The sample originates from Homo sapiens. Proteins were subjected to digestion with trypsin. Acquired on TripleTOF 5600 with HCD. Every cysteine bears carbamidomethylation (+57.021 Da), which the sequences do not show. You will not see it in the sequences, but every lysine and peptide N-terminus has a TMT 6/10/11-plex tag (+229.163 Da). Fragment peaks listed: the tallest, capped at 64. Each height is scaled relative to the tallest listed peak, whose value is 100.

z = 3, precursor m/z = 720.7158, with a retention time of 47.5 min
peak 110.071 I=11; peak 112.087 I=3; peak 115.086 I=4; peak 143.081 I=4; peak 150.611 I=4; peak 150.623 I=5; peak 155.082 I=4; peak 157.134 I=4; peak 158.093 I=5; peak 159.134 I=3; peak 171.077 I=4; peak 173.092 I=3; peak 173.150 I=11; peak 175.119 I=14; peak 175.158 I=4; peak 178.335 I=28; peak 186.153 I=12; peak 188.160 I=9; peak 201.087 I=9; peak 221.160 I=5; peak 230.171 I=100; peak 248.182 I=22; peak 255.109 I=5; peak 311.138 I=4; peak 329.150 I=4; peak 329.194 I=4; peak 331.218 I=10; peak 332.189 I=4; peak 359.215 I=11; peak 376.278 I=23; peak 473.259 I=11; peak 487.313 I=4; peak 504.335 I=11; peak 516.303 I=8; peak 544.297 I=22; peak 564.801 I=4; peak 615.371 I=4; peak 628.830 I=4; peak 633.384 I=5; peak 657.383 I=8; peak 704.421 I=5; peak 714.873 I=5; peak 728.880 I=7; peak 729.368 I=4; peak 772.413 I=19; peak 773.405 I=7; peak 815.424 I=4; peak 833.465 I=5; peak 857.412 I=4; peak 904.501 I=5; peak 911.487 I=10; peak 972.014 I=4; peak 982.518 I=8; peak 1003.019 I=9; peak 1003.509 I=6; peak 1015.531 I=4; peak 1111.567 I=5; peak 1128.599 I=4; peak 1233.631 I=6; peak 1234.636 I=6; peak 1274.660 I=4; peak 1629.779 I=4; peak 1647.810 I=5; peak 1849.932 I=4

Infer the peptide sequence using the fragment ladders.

The 3+ precursor ion, m/z 720.7158, has neutral mass 2159.126 Da.

The y ladder begins at 19.018 (water plus a proton) and is read from the C-terminus:
y1 376.278: +357.260 = K(+229.16)
y2 504.335: +128.057 = Q
y3 633.384: +129.049 = E
y4 704.421: +71.037 = A
y5 833.465: +129.044 = E
y6 904.501: +71.036 = A
Last y -> MH+ (whole peptide): 1255.63 = a stretch that the mass alone does not identify

b ladder, starting at 1.007 for a proton, read from the N-terminus:
b1 359.215: +358.208 = E with the terminal +229.16
b2 473.259: +114.044 = N
b3 544.297: +71.038 = A
b4 657.383: +113.086 = L/I
b5 772.413: +115.030 = D
b 1128.599: +356.186 = a stretch that the mass alone does not identify

Between the cleavages of b 1128.599 and y 904.501, by the precursor mass: 128.04 = Q

Partial sequence: ENALD<gap 356.186>QAEAEQK. Each L may be isoleucine.

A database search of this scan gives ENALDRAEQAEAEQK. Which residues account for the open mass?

RAE accounts for the 356.186 gap (calc. 356.181).
Total: 2159.122 Da calculated, 2159.126 Da from the precursor.

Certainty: near certain, 99%
Assignments: {"376.278": "y1", "504.335": "y2", "633.384": "y3", "704.421": "y4", "833.465": "y5", "904.501": "y6", "359.215": "b1", "473.259": "b2", "544.297": "b3", "657.383": "b4", "772.413": "b5", "1128.599": "b8", "564.801": "b8++", "628.830": "b9++", "728.880": "b11++", "487.313": "y2-NH3", "615.371": "y3-H2O", "1015.531": "y7-NH3", "911.487": "b6-NH3", "982.518": "b7-NH3", "1111.567": "b8-NH3", "331.218": "a1", "516.303": "a3", "311.138": "int(AEQ-H2O)", "329.150": "int(AEQ)", "112.087": "imm. R-NH3", "230.171": "intact tag"}